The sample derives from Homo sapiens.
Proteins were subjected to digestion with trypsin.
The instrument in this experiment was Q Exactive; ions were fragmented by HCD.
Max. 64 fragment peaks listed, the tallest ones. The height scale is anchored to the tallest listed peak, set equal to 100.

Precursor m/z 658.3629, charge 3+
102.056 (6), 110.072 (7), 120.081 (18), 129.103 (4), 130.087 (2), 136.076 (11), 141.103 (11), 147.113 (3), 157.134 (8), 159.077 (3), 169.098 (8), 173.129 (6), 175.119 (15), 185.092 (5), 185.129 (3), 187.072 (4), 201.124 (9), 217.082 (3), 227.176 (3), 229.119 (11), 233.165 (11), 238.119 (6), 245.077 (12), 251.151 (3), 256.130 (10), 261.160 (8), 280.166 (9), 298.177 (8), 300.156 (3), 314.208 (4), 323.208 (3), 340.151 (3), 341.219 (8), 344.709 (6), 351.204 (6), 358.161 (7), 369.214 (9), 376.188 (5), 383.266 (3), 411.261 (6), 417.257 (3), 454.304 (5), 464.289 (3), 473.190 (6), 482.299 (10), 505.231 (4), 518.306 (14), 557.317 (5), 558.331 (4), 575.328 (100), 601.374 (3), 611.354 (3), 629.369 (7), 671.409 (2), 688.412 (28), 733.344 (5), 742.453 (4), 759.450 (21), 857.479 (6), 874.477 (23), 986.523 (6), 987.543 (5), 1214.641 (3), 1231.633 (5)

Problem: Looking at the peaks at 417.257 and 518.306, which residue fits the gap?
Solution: gap=101.049; residue=threonine (T); residue mass=101.048

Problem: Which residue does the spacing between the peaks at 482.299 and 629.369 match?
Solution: The spacing of 147.070 matches phenylalanine (F), whose residue mass is 147.068.

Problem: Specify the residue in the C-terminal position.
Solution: Residue: arginine (R).

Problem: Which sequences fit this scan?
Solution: APSIIFIDELDAIGTK[+114.0429]R (99%)

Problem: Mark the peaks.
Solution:
* 175.119 = y1
* 417.257 = y2
* 518.306 = y3
* 575.328 = y4
* 688.412 = y5
* 344.709 = y5²⁺
* 759.450 = y6
* 874.477 = y7
* 1231.633 = y10
* 169.098 = b2
* 256.130 = b3
* 369.214 = b4
* 482.299 = b5
* 629.369 = b6
* 742.453 = b7
* 857.479 = b8
* 986.523 = b9
* 1214.641 = b11
* 557.317 = y4-H2O
* 238.119 = b3-H2O
* 351.204 = b4-H2O
* 464.289 = b5-H2O
* 611.354 = b6-H2O
* 141.103 = a2
* 341.219 = a4
* 454.304 = a5
* 601.374 = a6
* 157.134 = internal-AI-CO
* 159.077 = internal-GT
* 173.129 = internal-SI-CO
* 185.092 = internal-PS
* 185.129 = internal-AI
* 187.072 = internal-DA
* 201.124 = internal-SI
* 217.082 = internal-DE-CO
* 227.176 = internal-II
* 229.119 = internal-ID
* 233.165 = internal-IF-CO
* 245.077 = internal-DE
* 261.160 = internal-IF
* 280.166 = internal-PSI-H2O
* 298.177 = internal-PSI
* 300.156 = internal-LDA
* 314.208 = internal-SII
* 340.151 = internal-IDE-H2O
* 358.161 = internal-IDE
* 376.188 = internal-FID
* 411.261 = internal-PSII
* 473.190 = internal-DELD
* 505.231 = internal-FIDE
* 558.331 = internal-PSIIF
* 102.056 = imm. E
* 120.081 = imm. F

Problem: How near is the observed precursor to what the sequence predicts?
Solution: Computed m/z 658.3616, giving +2.0 ppm error.

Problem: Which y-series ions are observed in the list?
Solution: y1, y2, y3, y4, y5, y6, y7 and y10.

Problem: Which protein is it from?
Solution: 26S proteasome regulatory subunit 6A (PSMC3, P17980), residues 279 to 295.

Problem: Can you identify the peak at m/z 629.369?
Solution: What appears at m/z 629.369 is b6, namely the first 6 residues (APSIIF), charge 1+.